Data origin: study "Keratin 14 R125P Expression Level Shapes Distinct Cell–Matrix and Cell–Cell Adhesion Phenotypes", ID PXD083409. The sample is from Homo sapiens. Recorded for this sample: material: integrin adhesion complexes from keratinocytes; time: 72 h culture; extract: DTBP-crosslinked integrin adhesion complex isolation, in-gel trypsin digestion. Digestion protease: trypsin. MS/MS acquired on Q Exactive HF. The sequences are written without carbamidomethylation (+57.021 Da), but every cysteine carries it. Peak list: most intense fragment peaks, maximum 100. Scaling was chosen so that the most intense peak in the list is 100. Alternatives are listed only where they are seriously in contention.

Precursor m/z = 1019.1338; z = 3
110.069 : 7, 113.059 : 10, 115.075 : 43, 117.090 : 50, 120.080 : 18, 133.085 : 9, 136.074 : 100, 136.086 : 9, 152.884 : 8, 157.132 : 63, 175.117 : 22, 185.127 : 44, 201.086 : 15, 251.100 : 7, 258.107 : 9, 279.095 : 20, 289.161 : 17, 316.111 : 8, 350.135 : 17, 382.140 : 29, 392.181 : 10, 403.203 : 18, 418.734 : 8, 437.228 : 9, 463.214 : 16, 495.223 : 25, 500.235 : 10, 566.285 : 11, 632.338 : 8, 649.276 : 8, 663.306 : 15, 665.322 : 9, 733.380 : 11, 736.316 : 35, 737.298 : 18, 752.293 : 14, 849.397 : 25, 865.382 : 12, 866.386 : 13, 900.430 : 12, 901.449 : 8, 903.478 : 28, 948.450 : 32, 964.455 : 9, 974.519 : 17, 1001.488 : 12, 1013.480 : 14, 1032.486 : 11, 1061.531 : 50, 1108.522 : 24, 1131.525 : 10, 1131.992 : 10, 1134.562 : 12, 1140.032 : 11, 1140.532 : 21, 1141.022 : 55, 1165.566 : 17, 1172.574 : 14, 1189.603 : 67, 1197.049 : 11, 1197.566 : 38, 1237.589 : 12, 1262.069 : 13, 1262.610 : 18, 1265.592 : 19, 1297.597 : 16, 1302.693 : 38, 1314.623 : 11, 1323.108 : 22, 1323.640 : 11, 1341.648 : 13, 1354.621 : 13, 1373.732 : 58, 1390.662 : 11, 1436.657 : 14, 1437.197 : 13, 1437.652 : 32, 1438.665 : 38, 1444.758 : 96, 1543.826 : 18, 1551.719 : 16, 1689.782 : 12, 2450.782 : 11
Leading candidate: ALYDAELSQ[Deamidated]M[Oxidation]QTHISDTSVVLSMDNNR - fair; or ALYDAELSQM[Oxidation]Q[Deamidated]THISDTSVVLSMDNNR - speculative; or ALYDAELSQ[Deamidated]MQTH[Oxidation]ISDTSVVLSMDNNR - speculative
The site of the modification is ambiguous.
Precursor neutral mass: 3054.380 Da
Peak annotations under the best match:
175.117  y1
289.161  y2
403.203  y3
649.276  y5
736.316  y6
849.397  y7
948.450  y8
1134.562  y10
1437.652  y13
1032.486  y18++
1140.532  y20++
1197.049  y21++
1354.621  y24++
185.127  b2
463.214  b4
663.306  b6
1108.522  y20-CH4SO++
1131.525  y20-H2O++
1131.992  y20-NH3++
157.132  a2
1013.480  p-NH3+++
316.111  internal DAE
350.135  internal YDA
392.181  internal LYD
110.069  Imm-H
136.074  Imm-Y
1438.665  y13 iso1